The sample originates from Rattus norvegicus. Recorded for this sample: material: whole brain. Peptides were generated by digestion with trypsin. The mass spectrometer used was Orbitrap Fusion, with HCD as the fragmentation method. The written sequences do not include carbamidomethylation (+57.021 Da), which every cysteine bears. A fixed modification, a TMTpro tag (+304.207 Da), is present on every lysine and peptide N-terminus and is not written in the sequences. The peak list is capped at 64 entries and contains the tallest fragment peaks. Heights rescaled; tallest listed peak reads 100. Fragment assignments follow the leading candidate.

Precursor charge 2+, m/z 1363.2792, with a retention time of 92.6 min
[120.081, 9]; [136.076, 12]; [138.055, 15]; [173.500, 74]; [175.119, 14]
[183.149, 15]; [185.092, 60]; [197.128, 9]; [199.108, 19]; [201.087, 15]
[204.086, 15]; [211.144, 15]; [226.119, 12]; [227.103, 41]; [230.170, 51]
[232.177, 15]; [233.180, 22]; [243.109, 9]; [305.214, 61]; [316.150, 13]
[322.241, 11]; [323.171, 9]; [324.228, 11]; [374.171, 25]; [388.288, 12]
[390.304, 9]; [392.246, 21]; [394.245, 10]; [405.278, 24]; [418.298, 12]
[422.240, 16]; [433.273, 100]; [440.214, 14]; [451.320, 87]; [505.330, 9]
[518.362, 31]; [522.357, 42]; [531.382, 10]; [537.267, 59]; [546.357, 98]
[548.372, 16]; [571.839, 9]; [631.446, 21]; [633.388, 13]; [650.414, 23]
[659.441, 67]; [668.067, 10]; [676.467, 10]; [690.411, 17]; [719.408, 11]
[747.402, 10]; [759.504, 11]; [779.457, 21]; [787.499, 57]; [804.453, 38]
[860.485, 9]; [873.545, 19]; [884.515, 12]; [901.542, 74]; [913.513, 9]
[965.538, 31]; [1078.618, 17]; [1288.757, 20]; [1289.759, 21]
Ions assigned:
- 451.320: y1 +K
- 522.357: y2 +A
- 650.414: y3 +Q
- 779.457: y4 +E
- 965.538: y5 +W
- 1078.618: y6 +I
- 1288.757: y8 +PI
- 433.273: b1 +Q
- 546.357: b2 +L
- 659.441: b3 +L
- 787.499: b4 +Q
- 901.542: b5 +N
- 505.330: y2-NH3
- 633.388: y3-NH3
- 884.515: b5-NH3
- 405.278: a1
- 518.362: a2
- 631.446: a3
- 759.504: a4
- 873.545: a5
- 183.149: PI-CO internal
- 211.144: PI internal
- 226.119: PAG internal
- 243.109: QN internal
- 323.171: PPAG internal
- 324.228: PII internal
- 422.240: PPAGV internal
- 440.214: PAGVD internal
- 537.267: PPAGVD internal
- 305.214: cleaved tag
- 1289.759: y8 iso1
Plausible peptides:
1) QLLQNPPAGVDPIIWEQAK, 0.99
Chemical formula: C113[13C]14H203N27[15N]4O34
Monoisotopic mass: 2724.5460 Da
Mass error: -0.8 ppm
Organism: Rattus norvegicus
Neutral mass: 2724.544 Da